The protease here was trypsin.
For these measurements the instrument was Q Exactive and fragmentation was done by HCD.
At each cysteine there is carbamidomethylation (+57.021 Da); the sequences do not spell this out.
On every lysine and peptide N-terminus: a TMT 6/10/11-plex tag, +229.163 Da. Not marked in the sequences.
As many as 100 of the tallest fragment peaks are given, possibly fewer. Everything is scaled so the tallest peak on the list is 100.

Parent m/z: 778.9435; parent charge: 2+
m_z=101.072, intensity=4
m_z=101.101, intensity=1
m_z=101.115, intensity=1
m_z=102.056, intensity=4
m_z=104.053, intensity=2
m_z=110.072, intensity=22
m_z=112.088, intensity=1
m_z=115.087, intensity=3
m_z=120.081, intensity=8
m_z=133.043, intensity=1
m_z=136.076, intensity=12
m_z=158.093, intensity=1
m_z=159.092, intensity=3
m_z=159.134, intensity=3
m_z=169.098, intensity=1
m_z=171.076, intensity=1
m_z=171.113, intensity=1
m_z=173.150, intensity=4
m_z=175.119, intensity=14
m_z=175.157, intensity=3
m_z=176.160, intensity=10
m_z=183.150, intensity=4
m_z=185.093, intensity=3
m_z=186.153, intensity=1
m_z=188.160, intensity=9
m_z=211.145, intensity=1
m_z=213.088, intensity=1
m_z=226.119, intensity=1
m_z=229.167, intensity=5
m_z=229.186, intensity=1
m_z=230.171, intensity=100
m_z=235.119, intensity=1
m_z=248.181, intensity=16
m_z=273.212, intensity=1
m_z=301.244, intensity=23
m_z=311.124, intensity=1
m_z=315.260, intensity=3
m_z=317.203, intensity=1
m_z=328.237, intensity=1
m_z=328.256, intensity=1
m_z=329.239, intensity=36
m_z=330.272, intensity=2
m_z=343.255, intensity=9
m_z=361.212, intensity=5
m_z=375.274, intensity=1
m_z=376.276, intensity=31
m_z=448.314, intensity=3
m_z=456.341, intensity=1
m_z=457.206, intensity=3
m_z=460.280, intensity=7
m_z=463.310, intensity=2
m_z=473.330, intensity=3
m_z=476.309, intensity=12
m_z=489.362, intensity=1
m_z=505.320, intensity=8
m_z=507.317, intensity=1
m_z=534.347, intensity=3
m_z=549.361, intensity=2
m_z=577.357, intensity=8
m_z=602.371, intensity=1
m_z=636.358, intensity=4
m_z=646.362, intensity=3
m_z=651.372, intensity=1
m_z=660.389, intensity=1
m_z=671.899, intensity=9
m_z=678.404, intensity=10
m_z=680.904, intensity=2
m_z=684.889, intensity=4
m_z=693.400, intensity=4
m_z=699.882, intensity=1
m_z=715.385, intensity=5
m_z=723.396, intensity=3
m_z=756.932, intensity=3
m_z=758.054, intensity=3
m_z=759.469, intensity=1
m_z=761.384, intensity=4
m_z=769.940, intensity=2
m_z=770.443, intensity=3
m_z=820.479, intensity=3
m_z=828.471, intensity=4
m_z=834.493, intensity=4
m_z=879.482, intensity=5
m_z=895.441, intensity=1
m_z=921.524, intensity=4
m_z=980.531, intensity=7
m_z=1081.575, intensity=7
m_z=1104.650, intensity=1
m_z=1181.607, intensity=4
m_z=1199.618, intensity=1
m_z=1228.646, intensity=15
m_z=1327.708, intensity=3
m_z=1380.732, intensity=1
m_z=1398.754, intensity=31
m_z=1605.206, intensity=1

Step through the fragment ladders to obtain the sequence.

The precursor at m/z 778.9435, charge 2+, has a neutral mass of 1555.872 Da.

We read the y series from the C-terminus, starting from water plus a proton (19.018):
y1 376.276: +357.258 = K(+229.16)
y2 505.320: +129.044 = E
y3 636.358: +131.038 = M
y4 723.396: +87.038 = S
y(n) 879.482: +156.086 = a gap, perhaps R, or G + V
y(n) 980.531: +101.049 = T
y(n) 1081.575: +101.044 = T
y(n) 1228.646: +147.071 = F
MH+ minus the last y ion: 328.23 = V with the terminal +229.16

Reading the b ions from the N-terminus, with a proton (1.007) as the start:
b1 329.239: +328.232 = V with the terminal +229.16
b2 476.309: +147.070 = F
b3 577.357: +101.048 = T
b4 678.404: +101.047 = T
b(n) 834.493: +156.089 = a gap, perhaps R, or G + V
b(n) 921.524: +87.031 = S
b(n) 1181.607: +260.083 = a gap, perhaps E + M
Taking water and the last b ion from MH+ leaves 357.26 = K(+229.16)

What the steps support is VFTT(156.089 Da)SMEK; they leave the rest open.

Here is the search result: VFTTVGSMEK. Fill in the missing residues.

156.089 Da is VG, whose residues add up to 156.090.
Calculated mass 1555.869 Da; observed 1555.872 Da.

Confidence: 0.99
Annotated peaks: y1+ = 376.28 | y2+ = 505.32 | y3+ = 636.36 | y4+ = 723.40 | y6+ = 879.48 | y7+ = 980.53 | y8+ = 1081.58 | y9+ = 1228.65 | b1+ = 329.24 | b2+ = 476.31 | b3+ = 577.36 | b4+ = 678.40 | b6+ = 834.49 | b7+ = 921.52 | b9+ = 1181.61 | b4-H2O+ = 660.39 | b5-H2O+ = 759.47 | a1+ = 301.24 | a2+ = 448.31 | a3+ = 549.36 | precursor-H2O++ = 769.94 | imm. E = 102.06 | imm. M = 104.05 | imm. F = 120.08 | whole tag = 230.17 | precursor-H2O++ iso1 = 770.44